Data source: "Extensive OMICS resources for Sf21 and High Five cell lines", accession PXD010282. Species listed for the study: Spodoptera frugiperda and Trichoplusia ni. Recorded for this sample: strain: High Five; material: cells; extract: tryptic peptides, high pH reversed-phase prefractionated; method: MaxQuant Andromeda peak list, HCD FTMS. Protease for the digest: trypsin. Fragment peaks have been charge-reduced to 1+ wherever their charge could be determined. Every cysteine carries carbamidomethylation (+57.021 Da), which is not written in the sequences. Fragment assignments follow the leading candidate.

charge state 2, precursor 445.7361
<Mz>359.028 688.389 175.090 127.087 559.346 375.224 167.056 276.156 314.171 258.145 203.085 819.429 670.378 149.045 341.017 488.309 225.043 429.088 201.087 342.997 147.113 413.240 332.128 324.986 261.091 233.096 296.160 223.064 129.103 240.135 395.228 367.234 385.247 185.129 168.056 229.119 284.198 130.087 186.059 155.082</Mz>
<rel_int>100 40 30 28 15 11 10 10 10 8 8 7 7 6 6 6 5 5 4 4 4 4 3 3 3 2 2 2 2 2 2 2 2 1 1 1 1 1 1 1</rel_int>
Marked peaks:
mz,ion
147.113,y1 +K
276.156,y2 +E
375.224,y3 +V
488.309,y4 +L
559.346,y5 +A
688.389,y6 +E
819.429,y7 +M
203.085,b2 +AM
332.128,b3 +E
129.103,y1-H2O
130.087,y1-NH3
258.145,y2-H2O
670.378,y6-H2O
175.090,a2
185.129,internal-AL
201.087,internal-EA
229.119,internal-VE
233.096,internal-ME-CO
261.091,internal-ME
284.198,internal-ALV
296.160,internal-EAL-H2O
314.171,internal-EAL
413.240,internal-EALV
Sequence: AMEALVEK (confident)
Modified residues: none
Formula: C38H67N9O13S
Precursor mass error: -0.3 ppm
Bond coverage: 7 of 7
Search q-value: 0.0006
From protein: Aldose reductase-like (LOC113507907, A0A7E5X2H5)
Protein positions: 145-152
Species: Trichoplusia ni
Precursor neutral mass: 889.458 Da
Residues the ladder does not order: none